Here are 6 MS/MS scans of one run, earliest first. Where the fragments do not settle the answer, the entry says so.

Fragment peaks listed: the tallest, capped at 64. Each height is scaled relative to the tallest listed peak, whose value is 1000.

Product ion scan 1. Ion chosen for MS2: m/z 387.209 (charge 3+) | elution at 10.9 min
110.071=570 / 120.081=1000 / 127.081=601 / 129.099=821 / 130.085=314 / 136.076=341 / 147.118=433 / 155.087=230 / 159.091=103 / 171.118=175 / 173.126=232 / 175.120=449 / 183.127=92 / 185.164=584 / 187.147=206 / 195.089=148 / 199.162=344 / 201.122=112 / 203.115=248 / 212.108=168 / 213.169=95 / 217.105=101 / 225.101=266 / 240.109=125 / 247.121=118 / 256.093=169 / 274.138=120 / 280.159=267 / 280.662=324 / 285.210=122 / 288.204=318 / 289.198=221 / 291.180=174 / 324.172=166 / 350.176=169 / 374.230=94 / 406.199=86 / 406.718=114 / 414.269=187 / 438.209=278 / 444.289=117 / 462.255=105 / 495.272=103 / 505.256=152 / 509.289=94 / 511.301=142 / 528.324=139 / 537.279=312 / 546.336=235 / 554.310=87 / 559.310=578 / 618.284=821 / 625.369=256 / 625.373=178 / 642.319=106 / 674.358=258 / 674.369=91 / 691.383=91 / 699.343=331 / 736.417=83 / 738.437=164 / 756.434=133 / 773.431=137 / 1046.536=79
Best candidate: none found

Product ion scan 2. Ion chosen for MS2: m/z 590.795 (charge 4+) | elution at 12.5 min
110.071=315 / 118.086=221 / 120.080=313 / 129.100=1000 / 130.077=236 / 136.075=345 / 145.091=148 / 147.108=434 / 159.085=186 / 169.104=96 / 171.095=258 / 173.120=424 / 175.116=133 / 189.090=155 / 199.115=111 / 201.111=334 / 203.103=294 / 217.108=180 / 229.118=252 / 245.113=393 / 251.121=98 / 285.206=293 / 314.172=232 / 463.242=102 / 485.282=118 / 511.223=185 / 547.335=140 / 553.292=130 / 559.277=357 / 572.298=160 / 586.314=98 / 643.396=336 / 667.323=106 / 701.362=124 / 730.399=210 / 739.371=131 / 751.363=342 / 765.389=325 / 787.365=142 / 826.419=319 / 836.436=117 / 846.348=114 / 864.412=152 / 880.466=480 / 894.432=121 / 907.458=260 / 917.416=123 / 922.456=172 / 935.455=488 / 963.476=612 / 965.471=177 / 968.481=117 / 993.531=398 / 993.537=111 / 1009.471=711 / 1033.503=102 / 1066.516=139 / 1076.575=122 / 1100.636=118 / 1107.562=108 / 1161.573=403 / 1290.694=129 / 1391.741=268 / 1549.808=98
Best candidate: NSHATPSNSATTLIHSAELHNR via the M+2 peak
Estimated confidence: 85%
Theoretical neutral mass: 2357.1472 Da
Cleavages seen: 8 of 21
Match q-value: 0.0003
Interpreted peaks: y_8 963.476, y_7 826.419, imm. H 110.071, y_12 1391.741, b_5 511.223, y_1 175.116, y_11 1290.694, y_9 1076.575, y_10-H2O++ 586.314, y_14 1549.808

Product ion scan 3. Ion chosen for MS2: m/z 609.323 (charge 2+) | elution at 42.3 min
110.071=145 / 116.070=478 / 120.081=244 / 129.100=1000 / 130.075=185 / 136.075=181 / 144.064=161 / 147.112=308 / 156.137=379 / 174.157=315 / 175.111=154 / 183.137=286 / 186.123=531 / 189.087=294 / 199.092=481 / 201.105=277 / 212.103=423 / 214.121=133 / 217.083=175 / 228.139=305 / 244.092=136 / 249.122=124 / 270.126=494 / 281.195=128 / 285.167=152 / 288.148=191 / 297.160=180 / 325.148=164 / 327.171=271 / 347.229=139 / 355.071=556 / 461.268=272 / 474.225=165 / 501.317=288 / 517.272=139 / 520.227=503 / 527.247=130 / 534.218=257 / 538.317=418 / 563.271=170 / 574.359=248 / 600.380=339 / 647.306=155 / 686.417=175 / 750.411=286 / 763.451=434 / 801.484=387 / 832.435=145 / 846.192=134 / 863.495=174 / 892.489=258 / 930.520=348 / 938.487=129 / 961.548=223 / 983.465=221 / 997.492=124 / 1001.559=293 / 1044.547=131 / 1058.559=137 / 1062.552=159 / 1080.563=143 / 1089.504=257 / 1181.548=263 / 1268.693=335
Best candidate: DTAENLINSIK
Estimated confidence: 90%
Theoretical neutral mass: 1216.6299 Da
Cleavages seen: 7 of 10
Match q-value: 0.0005
Interpreted peaks: y_1-H2O 129.100, y_7 801.484, y_8 930.520, y_1 147.112, a_2 189.087, y_9 1001.559, y_4 461.268, y_5 574.359, b_2 217.083, y_3 347.229

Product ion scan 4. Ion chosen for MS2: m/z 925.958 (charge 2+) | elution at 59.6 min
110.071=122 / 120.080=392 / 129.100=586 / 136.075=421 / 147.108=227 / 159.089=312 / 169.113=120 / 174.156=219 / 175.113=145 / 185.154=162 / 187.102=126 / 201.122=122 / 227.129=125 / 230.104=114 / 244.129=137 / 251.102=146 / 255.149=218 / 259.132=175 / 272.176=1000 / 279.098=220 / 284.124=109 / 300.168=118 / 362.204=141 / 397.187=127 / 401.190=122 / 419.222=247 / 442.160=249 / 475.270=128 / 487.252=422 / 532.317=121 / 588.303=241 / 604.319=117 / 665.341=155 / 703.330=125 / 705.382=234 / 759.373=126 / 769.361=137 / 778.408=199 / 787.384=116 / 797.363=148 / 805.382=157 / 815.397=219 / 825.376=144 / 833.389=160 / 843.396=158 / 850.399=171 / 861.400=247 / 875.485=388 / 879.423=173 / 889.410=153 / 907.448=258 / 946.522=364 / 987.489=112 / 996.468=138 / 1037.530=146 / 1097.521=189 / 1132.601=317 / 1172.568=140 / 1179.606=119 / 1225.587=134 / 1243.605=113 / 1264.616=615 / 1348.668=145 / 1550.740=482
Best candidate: WISDSEWAGLTELTNK via the M+1 peak
Estimated confidence: 99%
Theoretical neutral mass: 1848.8894 Da
Cleavages seen: 8 of 15
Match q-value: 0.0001
Interpreted peaks: a_2 272.176, y_14 1550.740, y_8 875.485, y_9 946.522, y_10 1132.601, imm. W 159.089, y_6 705.382, y_12 1348.668, y_3 362.204, y_2-NH3 244.129, b_2 300.168, y_5 604.319

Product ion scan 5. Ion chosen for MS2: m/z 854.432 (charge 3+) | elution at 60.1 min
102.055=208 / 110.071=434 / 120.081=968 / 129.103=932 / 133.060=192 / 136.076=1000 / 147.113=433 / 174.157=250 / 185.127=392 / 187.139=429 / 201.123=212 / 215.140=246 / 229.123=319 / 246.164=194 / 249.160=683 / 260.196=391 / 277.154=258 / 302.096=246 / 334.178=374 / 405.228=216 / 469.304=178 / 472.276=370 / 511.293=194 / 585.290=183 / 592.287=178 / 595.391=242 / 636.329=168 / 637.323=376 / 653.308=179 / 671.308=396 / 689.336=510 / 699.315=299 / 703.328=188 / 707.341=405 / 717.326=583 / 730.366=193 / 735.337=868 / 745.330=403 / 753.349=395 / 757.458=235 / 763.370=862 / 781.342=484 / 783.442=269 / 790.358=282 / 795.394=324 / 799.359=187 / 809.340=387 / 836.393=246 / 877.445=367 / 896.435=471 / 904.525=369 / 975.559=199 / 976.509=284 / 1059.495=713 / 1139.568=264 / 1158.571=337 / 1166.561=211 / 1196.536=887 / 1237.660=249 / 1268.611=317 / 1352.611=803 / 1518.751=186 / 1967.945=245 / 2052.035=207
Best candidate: LALEVATTEPTFQVYTGDYVDVK via the M+2 peak
Estimated confidence: 85%
Theoretical neutral mass: 2558.2792 Da
Cleavages seen: 6 of 22
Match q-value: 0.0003
Interpreted peaks: imm. Y 136.076, imm. F 120.081, y_1-H2O 129.103, y_9 1059.495, y_8 896.435, y_1 147.113, b_2 185.127, y_10 1158.571, y_7 795.394, y_11-H2O 1268.611, imm. E 102.055

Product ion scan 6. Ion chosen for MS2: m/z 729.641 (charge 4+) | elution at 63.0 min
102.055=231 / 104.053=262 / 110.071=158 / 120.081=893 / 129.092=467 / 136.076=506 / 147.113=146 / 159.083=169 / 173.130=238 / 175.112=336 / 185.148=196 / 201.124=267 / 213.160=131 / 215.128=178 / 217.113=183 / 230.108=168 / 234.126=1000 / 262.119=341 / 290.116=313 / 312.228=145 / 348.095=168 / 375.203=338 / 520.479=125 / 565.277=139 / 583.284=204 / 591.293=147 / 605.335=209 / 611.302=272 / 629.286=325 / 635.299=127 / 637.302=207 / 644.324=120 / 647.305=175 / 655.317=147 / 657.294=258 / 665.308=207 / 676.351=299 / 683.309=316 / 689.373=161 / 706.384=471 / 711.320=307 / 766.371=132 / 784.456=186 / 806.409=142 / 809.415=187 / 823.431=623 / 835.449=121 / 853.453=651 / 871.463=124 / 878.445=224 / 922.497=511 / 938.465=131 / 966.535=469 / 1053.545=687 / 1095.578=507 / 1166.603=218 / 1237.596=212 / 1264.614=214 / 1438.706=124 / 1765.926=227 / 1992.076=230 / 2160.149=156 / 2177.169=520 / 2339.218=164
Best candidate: NFLSLYGQLLNKNSNIELFTTNSKR via the M+1 peak
Estimated confidence: 85%
Theoretical neutral mass: 2913.5349 Da
Cleavages seen: 10 of 24
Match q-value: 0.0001
Interpreted peaks: a_2 234.126, imm. F 120.081, y_7 853.453, y_19 2177.169, y_9 1095.578, imm. Y 136.076, y_6 706.384, y_8 966.535, b_2 262.119, b_3 375.203, imm. E 102.055, y_17 1992.076, y_15 1765.926, y_5 605.335, y_19-NH3 2160.149, y_7-H2O 835.449

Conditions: Digestion protease: trypsin.